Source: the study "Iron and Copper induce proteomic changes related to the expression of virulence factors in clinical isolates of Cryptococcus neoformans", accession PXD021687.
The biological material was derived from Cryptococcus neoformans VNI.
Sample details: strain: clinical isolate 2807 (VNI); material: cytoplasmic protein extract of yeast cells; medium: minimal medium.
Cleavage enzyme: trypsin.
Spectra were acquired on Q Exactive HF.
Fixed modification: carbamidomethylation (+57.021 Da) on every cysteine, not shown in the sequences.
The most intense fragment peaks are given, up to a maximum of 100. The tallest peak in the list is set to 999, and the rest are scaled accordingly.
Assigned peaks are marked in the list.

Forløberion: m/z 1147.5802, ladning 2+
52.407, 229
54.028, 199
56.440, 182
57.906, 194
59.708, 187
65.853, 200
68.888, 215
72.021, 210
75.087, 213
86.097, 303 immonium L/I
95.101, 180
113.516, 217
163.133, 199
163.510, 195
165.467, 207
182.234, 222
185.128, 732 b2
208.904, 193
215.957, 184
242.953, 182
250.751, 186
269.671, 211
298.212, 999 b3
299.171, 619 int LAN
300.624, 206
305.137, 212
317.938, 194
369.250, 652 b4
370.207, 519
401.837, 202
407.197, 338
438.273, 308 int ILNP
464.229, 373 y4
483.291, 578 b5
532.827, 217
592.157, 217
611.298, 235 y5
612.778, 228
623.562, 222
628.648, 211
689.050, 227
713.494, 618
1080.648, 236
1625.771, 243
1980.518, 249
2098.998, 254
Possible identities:
1. AILANPSTYEILNPADFGMTR (prob. 90%)
Mods: none | Elemental formula: C102H160N26O32S | Explained intensity: 36% | Cleavages seen: 6 of 20 | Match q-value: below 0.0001 | From protein: homocitrate synthase (CNAG_00992, J9VTV3) | Position in protein: 359-379 | Organism: Cryptococcus neoformans | Precursor neutral mass: 2293.146 Da